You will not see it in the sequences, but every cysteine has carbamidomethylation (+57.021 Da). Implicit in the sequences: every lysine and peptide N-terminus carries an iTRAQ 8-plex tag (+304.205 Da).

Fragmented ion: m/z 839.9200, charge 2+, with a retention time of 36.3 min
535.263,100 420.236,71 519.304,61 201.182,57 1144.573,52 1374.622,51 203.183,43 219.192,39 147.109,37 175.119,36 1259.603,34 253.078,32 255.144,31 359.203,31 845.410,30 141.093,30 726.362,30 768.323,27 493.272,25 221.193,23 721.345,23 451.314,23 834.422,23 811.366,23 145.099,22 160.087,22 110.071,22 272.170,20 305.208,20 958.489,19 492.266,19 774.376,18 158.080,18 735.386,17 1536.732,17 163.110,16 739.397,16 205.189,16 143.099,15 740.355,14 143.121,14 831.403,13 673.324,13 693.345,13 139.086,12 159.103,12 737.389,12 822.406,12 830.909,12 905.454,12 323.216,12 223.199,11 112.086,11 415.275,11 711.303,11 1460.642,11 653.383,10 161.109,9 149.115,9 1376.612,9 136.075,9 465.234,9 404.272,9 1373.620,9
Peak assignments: b2 535.263, b1 420.236, y10 1144.573, y1 175.119, y11 1259.603, y2-NH3 255.144, y3 359.203, y8 845.410, b3 721.345, b4 834.422, y2 272.170, y9 958.489, y7 774.376, prec-NH3^2 831.403, y6 673.324, a3 693.345, prec-H2O^2 830.909, b5 905.454, immonium R-NH3 112.086
Rank 1: DDWLATGQESPR - confident
Modifications: only the fixed ones
Elemental formula: C65[13C]7H111N20[15N]O25
Precursor error: -0.6 ppm
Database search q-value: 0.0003
Protein's organism: Penaeus vannamei
Order not shown by the fragments: G7-E9

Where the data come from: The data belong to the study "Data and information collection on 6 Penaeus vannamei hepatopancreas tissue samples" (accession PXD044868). Biological source: Penaeus vannamei. Conditions of this sample: material: hepatopancreas; treatment: white spot syndrome virus infection; time: 12 h post infection. enzyme=trypsin. Acquisition instrument: Q Exactive HF.